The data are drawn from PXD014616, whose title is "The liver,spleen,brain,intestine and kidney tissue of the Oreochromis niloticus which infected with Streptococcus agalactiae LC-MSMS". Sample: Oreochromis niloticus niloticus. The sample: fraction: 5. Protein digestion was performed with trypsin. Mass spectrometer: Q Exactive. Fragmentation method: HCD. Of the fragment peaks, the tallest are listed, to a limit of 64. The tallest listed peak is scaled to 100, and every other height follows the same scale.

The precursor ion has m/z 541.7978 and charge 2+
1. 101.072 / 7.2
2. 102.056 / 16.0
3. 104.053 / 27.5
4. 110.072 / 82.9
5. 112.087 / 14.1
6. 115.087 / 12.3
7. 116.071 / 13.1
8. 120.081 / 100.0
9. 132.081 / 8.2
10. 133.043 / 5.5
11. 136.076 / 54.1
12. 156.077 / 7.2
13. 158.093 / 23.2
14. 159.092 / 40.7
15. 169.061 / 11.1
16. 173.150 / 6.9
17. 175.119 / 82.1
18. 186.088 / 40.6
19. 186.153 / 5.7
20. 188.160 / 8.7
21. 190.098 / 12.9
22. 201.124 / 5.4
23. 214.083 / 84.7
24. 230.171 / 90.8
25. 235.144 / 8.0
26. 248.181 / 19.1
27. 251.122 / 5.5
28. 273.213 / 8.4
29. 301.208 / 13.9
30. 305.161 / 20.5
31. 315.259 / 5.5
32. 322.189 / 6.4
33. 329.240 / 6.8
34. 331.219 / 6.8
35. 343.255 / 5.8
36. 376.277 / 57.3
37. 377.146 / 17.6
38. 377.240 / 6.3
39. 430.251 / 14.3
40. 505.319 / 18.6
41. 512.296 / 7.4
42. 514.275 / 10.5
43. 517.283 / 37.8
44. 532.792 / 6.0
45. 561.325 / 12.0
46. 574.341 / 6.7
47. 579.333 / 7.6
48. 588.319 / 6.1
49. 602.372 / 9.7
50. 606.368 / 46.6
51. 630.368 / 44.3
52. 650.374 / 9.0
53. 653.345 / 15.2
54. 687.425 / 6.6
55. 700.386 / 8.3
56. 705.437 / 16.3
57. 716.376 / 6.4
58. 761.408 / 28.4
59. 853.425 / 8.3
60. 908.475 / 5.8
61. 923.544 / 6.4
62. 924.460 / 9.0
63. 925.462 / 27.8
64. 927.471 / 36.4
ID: [TMT6plex]-AESLMFR
Confidence: 99%
Mods: a TMT 6/10/11-plex tag on the N-terminus | Calculated monoisotopic mass: 1081.5793 Da | Error: +1.6 ppm | Share of listed intensity explained: 42% | Cleavages seen: 6 of 6 | Taxon: Oreochromis niloticus | Neutral mass: 1081.581 Da | Residues whose order the peaks leave open: none
Annotation: Imm-F 120.08; whole tag 230.17; y1 175.12; b4 630.37; b3 517.28; b5 761.41; Imm-M 104.05; y1-NH3 158.09; y2-NH3 305.16; Imm-E 102.06; y5 653.35; b2 430.25; Imm-R-NH3 112.09; b1 301.21; a4 602.37; a1 273.21; y2 322.19; precursor-H2O²⁺ 532.79; b6 908.48